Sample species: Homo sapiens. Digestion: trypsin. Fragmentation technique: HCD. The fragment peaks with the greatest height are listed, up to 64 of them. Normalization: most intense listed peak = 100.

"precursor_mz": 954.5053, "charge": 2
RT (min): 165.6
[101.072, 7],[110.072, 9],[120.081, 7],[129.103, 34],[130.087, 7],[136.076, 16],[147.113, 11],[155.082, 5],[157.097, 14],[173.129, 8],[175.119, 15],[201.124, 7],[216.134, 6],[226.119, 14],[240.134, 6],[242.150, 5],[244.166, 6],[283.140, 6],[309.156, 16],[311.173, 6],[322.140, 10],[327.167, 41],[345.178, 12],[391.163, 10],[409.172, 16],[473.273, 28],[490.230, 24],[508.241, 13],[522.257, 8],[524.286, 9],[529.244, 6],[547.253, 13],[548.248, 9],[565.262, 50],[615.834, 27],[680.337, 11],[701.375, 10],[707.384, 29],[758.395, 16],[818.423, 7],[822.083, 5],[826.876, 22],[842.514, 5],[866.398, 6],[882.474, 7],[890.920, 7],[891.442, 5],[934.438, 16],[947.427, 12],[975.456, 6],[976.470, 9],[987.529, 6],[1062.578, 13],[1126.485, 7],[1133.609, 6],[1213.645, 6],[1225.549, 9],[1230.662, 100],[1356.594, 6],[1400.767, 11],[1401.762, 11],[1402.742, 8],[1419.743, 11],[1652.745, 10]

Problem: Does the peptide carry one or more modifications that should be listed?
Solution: Yes, as follows: carbamylation on the N-terminus.

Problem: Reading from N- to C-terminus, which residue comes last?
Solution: K (lysine).

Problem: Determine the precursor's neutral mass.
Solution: M = (m/z − 1.00728) × 2 = 1906.996 Da.

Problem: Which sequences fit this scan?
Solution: [Carbamyl]-ISTYGLPAGGIQPHPQTK
How sure: 0.99

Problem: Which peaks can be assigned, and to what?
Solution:
101.072,immonium Q
110.072,immonium H
129.103,a1
130.087,y1-NH3
136.076,immonium Y
147.113,y1
157.097,b1
216.134,a2
226.119,b2-H2O
242.150,internal-IQ
283.140,internal-PAGG
322.140,internal-TYG
327.167,b3-H2O
345.178,b3
409.172,internal-STYG
473.273,y4
490.230,b4-H2O
508.241,b4
524.286,internal-PAGGIQ
547.253,b5-H2O
565.262,b5
615.834,y12²⁺
707.384,y6
818.423,y7-NH3
1062.578,y10
1133.609,y11
1213.645,y12-NH3
1230.662,y12
1400.767,y14
1401.762,y14 13C

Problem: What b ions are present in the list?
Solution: b1, b3, b4 and b5.